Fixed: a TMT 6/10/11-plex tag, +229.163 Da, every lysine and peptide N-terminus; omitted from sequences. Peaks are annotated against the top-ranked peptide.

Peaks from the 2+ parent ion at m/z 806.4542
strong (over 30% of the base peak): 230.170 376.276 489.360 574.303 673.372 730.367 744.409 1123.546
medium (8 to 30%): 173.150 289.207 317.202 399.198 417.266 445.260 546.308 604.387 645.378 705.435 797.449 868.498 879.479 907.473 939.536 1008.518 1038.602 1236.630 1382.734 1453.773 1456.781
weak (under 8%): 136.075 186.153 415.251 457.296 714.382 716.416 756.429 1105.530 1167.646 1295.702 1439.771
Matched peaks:
m/z 376.276: y1
m/z 489.360: y2
m/z 604.387: y3
m/z 705.435: y4
m/z 868.498: y5
m/z 939.536: y6
m/z 1038.602: y7
m/z 1167.646: y8
m/z 1295.702: y9
m/z 317.202: b1
m/z 445.260: b2
m/z 574.303: b3
m/z 673.372: b4
m/z 744.409: b5
m/z 907.473: b6
m/z 1008.518: b7
m/z 1123.546: b8
m/z 1236.630: b9
m/z 1105.530: b8-H2O
m/z 289.207: a1
m/z 417.266: a2
m/z 546.308: a3
m/z 645.378: a4
m/z 716.416: a5
m/z 879.479: a6
m/z 797.449: p-H2O²⁺
m/z 136.075: Y immonium
m/z 230.170: tag ion
Peptide matches:
1. SQEVAYTDIK - very strong, 99%
PTMs: only the fixed ones | Formula: C66[13C]8H120N14[15N]2O23 | Mass error: +1.1 ppm | Share of listed intensity explained: 85% | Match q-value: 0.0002 | Protein: [tau protein] kinase (GSK3A, A0A8C0M9C6) | Residues: 114-123 | Organism: Canis lupus | Order taken from the database: none

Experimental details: Taxon: Canis lupus familiaris. Recorded for this sample: strain: MDCK-II. The protein sample was treated with trypsin for digestion. Instrument of acquisition: Orbitrap Fusion Lumos.